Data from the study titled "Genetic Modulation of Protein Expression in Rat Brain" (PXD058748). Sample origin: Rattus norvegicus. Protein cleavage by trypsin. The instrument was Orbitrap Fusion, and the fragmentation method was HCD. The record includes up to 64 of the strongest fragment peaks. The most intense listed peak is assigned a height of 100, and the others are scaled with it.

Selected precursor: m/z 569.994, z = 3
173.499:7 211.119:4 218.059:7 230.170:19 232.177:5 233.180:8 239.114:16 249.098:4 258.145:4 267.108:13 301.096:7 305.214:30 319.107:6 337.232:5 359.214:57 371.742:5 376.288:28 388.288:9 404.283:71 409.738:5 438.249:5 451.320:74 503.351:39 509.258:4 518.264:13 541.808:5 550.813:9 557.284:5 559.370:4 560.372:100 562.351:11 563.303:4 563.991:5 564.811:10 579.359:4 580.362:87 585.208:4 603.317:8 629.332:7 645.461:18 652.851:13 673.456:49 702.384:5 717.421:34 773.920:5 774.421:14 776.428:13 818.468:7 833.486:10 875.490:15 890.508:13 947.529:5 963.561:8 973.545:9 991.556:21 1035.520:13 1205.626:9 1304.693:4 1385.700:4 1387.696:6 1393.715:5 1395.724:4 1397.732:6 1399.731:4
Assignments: 211.119 is int(TH-CO), 218.059 is int(C[+57.0215]G), 239.114 is int(TH), 249.098 is int(HE-H2O), 267.108 is int(HE), 301.096 is int(C[+57.0215]GT-H2O), 305.214 is cleaved tag, 319.107 is int(C[+57.0215]GT), 359.214 is y3++, 376.288 is a1, 404.283 is b1, 409.738 is y4++, 438.249 is y5++, 451.320 is y1, 503.351 is b2, 509.258 is y6-H2O++, 518.264 is y6++, 560.372 is b3, 562.351 is y2-H2O, 563.991 is precursor-H2O+++, 564.811 is b8++, 580.362 is y2, 603.317 is y8++, 629.332 is b9++, 645.461 is a4, 652.851 is y9++, 673.456 is b4, 717.421 is y3, 818.468 is y4, 833.486 is b5, 875.490 is y5, 890.508 is b6, 963.561 is a7, 973.545 is b7-H2O, 991.556 is b7, 1035.520 is y6, 1205.626 is y8, 1304.693 is y9
Call: [+304.2071]-VVGIC[+57.0215]GTHEK[+304.2071]
How sure: confident, 99%
Other contenders: -
Elemental formula: C62[13C]14H128N16[15N]4O21S | Explained intensity: 83% | Bonds covered: 9 of 9 | Neutral mass: 1706.960 Da | Order not fixed by the main ion series: none